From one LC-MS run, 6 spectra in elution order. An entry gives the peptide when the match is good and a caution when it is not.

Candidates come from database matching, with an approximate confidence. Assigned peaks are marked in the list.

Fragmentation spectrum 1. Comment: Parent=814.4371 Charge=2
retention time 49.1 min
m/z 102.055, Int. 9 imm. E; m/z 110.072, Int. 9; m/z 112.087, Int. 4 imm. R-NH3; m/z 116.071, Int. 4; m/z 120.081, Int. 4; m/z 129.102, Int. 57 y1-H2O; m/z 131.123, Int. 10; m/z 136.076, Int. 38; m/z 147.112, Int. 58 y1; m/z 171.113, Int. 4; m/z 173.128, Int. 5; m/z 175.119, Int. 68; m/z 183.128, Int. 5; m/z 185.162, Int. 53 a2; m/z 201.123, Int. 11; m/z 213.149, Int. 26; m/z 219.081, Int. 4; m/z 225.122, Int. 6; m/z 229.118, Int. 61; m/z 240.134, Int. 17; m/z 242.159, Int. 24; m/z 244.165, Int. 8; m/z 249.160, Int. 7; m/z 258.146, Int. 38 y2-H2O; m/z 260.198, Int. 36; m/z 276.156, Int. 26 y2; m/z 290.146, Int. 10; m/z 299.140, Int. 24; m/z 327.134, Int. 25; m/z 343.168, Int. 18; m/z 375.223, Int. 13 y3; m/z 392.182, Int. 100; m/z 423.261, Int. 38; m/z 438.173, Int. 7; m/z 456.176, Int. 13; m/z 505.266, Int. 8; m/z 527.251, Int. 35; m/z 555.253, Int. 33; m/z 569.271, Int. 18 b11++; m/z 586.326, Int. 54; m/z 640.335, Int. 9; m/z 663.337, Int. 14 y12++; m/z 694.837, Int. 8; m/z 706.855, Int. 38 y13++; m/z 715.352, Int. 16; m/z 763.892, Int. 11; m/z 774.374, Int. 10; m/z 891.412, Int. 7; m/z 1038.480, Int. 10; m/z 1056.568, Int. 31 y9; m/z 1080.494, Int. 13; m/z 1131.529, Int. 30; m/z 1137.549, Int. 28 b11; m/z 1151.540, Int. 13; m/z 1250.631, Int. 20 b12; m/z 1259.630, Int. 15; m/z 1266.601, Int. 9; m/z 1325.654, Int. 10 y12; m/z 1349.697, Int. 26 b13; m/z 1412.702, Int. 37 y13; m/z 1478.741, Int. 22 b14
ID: VISGPDGPREEIVEK at M+3 (99%)
Elemental formula: C70H117N19O25 | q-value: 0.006 | Protein: Fibrinogen alpha chain (FGA, P14448) | Protein's organism: Gallus gallus

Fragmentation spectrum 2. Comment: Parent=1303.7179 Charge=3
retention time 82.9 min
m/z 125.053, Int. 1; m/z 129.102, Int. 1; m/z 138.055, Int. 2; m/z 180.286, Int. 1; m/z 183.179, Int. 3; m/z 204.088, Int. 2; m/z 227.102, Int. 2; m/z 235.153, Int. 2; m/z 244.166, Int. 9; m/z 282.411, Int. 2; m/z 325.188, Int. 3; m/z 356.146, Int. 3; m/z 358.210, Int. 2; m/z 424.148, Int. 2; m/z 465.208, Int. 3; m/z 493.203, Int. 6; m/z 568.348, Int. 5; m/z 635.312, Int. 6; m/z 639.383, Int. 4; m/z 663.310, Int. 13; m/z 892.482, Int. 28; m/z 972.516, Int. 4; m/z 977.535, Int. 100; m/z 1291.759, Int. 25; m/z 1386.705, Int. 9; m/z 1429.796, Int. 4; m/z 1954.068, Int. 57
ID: not identified

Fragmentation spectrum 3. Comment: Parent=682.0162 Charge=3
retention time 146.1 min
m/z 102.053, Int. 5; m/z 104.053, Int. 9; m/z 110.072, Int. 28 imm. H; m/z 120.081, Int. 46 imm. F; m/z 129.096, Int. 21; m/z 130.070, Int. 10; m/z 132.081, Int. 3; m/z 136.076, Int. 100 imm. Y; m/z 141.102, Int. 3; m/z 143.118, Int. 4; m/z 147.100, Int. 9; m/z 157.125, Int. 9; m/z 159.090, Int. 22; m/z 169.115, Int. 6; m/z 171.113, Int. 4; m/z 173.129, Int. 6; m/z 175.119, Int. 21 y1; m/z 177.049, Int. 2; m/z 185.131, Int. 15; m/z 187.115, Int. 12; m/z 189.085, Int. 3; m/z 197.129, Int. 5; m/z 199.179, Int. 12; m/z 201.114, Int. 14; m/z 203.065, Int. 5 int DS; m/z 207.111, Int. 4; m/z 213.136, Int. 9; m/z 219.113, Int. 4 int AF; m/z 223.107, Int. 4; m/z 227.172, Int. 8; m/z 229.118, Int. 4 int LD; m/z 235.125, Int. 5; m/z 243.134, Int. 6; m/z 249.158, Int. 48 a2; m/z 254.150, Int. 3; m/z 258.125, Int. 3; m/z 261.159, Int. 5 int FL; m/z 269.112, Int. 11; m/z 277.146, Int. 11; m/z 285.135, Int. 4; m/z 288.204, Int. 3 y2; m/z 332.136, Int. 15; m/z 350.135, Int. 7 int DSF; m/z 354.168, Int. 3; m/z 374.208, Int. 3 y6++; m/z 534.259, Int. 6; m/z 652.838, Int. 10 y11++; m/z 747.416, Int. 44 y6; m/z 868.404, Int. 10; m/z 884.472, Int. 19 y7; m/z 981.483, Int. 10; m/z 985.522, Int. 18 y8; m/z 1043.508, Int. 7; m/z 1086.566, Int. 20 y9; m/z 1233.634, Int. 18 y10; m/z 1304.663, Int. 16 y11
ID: YLDSFLAFTTHPSQFLR at M+1 (99%)
Elemental formula: C97H139N23O26 | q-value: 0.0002 | Protein: Exportin-5 (XPO5, F1NBL6) | Protein's organism: Gallus gallus

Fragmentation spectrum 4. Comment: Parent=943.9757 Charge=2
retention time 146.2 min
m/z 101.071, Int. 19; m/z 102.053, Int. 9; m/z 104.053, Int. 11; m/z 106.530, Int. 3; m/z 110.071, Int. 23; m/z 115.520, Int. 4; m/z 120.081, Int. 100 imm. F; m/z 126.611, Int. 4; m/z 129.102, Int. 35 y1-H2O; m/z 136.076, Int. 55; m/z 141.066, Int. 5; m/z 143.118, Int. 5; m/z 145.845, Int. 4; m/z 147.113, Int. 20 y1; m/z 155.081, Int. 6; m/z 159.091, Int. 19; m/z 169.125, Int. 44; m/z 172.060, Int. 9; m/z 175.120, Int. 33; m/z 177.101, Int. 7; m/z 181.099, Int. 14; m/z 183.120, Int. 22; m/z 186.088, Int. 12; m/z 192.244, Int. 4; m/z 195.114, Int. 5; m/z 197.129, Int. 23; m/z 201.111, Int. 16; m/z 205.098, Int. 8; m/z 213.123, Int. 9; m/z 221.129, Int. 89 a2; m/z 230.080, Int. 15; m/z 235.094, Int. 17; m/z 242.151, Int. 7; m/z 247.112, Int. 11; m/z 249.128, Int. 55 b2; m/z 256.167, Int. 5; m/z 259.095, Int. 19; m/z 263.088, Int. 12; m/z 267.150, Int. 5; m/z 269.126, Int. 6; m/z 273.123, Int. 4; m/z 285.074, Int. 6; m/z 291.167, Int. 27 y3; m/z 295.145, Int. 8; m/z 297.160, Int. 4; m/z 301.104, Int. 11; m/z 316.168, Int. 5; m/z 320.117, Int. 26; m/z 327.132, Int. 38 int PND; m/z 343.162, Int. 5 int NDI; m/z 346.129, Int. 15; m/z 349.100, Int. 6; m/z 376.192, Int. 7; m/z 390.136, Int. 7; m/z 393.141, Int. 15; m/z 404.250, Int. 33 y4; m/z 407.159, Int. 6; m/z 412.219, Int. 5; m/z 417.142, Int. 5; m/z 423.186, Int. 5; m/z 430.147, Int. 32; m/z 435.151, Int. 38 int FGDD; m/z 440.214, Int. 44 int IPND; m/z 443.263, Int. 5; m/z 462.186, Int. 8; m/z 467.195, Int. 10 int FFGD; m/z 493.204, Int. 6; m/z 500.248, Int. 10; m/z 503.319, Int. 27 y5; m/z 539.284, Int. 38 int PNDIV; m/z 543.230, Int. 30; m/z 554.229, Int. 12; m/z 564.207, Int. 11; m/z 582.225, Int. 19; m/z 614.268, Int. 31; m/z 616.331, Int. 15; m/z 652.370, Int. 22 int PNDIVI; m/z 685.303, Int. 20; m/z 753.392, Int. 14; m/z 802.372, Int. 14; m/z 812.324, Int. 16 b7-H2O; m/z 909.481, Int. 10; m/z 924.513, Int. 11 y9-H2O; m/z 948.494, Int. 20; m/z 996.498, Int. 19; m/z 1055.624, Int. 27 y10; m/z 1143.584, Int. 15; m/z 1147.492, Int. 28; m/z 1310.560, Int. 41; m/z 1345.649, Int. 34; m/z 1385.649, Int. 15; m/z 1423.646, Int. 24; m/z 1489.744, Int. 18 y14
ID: TFFGDDFIPNDIVIGSK at M+2 (90%)
Elemental formula: C88H129N19O27 | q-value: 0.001 | Protein: DNA mismatch repair protein Msh6 (MSH6, E1BYJ2) | Protein's organism: Gallus gallus

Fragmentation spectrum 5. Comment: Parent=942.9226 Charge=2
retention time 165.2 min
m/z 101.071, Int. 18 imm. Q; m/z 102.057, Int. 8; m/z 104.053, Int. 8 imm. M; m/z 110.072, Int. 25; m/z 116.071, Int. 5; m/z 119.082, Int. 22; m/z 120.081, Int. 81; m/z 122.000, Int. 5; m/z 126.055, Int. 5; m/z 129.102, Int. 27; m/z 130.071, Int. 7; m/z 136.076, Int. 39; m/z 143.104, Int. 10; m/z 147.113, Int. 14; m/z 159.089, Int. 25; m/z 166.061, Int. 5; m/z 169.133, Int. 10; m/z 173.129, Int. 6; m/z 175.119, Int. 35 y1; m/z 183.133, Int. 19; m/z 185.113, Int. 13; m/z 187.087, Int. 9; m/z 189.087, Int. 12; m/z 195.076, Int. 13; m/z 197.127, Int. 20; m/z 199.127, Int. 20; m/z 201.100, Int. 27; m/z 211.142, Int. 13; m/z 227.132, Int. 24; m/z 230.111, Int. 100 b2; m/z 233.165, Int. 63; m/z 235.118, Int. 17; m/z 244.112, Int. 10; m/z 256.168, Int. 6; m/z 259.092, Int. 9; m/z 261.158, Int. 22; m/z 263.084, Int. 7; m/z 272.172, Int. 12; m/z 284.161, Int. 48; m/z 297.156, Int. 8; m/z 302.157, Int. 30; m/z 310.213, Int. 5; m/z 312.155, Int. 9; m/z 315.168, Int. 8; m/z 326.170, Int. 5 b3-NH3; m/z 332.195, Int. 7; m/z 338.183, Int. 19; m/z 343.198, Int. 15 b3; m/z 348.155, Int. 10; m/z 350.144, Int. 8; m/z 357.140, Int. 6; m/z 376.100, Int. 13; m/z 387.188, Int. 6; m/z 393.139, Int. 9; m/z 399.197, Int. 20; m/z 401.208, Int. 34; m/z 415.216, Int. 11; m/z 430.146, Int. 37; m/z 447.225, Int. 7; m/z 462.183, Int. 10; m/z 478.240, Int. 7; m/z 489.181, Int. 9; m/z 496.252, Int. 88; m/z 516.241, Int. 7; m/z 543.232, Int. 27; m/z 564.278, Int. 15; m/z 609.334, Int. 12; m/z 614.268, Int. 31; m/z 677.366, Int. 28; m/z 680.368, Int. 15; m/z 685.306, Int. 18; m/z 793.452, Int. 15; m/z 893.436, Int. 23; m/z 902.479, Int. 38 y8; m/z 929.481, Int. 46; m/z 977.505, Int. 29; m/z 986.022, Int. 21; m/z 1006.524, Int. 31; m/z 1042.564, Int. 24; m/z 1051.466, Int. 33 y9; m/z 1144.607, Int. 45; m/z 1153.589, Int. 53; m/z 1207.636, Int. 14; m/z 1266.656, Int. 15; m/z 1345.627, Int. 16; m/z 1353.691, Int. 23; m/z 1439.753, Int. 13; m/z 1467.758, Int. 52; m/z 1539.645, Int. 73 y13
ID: TQLPEC[Methylthio]LC[Methylthio]PLEVTGMR at M+3 (45%)

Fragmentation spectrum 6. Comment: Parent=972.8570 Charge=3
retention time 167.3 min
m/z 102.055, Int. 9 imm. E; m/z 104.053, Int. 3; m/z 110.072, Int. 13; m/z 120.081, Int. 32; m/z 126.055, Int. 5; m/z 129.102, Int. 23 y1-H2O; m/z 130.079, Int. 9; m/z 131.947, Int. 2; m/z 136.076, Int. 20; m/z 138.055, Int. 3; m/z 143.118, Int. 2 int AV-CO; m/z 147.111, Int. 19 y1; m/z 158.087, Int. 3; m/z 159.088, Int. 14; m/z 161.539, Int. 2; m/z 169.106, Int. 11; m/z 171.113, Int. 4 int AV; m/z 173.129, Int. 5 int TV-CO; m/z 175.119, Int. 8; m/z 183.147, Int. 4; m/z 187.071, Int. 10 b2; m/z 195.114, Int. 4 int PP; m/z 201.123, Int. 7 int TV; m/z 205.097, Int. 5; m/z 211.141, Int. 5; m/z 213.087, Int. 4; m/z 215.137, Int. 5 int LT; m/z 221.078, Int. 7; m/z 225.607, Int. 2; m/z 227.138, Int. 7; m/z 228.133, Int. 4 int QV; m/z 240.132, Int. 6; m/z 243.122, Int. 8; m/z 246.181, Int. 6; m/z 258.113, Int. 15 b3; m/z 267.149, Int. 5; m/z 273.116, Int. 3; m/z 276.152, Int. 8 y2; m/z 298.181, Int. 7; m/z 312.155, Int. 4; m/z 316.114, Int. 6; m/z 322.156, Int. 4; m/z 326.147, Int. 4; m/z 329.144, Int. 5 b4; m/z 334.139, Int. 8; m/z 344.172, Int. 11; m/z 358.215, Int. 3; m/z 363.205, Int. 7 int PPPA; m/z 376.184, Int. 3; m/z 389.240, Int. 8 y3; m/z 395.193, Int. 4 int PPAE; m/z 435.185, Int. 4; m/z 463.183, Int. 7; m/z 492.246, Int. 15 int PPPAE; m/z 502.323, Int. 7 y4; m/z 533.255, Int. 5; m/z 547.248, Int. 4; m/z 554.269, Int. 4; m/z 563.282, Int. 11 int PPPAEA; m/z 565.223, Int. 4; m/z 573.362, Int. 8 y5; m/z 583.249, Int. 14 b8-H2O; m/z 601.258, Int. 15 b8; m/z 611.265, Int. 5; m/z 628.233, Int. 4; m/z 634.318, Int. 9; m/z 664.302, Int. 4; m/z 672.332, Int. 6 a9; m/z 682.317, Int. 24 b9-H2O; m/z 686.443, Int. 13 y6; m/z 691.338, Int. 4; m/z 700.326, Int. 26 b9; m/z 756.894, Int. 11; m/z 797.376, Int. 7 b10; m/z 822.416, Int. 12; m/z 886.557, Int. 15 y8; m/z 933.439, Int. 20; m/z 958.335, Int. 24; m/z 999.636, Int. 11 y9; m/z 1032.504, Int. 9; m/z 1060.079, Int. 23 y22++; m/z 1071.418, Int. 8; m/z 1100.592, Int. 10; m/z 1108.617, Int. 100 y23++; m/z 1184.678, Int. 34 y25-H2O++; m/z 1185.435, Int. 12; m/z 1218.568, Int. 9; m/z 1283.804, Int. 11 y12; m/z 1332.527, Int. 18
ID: GEAAGGSAVPPPAEAAGGGQVNALTVLALLEK at M+1 (90%)
Elemental formula: C127H211N35O43 | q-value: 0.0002 | Protein: Caveolae associated protein 2 (PRKCDBP, A0A8V0Y807) | Protein's organism: Gallus gallus

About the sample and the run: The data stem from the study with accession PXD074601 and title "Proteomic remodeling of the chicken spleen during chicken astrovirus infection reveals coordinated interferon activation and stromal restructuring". This sample is of Gallus gallus origin. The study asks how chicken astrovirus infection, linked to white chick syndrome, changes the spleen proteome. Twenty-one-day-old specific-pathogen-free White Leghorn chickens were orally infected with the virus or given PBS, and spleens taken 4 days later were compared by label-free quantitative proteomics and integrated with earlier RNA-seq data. Sample conditions: strain: specific-pathogen-free White Leghorn; material: spleen; time: 4 days post-infection. Proteins were digested with trypsin. Instrument | Q Exactive.